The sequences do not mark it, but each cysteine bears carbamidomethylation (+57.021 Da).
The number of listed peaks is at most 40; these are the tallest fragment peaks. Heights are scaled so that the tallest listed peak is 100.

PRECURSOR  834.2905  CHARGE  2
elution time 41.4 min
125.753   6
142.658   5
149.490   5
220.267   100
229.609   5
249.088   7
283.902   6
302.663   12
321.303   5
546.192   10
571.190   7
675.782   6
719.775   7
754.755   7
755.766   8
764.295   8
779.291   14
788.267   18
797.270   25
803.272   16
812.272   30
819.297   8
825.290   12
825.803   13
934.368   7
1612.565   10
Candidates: no peptide assigned

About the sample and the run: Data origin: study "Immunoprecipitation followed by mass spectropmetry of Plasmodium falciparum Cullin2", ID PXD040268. The sample under study is from Plasmodium falciparum 3D7. Experimental condition: material: asexual blood-stage parasites (saponin-isolated); extract: anti-HA immunoprecipitate. Protein cleavage by trypsin. Instrument = Q Exactive HF; fragmentation = HCD.